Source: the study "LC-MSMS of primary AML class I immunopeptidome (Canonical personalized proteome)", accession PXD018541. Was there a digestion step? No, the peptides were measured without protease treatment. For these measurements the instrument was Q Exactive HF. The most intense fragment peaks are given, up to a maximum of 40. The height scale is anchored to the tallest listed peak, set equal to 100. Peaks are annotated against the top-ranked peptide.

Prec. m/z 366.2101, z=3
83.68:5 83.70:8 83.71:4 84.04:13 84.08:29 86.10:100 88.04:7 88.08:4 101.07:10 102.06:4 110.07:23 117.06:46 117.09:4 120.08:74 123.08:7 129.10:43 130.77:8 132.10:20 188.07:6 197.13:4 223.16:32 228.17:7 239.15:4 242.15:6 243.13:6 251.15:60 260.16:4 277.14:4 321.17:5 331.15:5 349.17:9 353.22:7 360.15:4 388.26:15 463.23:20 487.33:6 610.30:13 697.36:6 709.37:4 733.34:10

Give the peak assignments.
132.10: y1 +L
260.16: y2 +Q
388.26: y3 +K
487.33: y4 +V
251.15: b2 +HL
463.23: b4 +PD
610.30: b5 +F
709.37: b6 +V
242.15: y2-H2O
243.13: y2-NH3
223.16: a2
228.17: internal-VK
360.15: internal-PDF
84.04: Q-NH3 immonium
84.08: K-NH3 immonium
86.10: L/I immonium
88.04: D immonium
101.07: Q immonium
110.07: H immonium
120.08: F immonium

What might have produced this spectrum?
{"HLPDFVKQL": 0.99}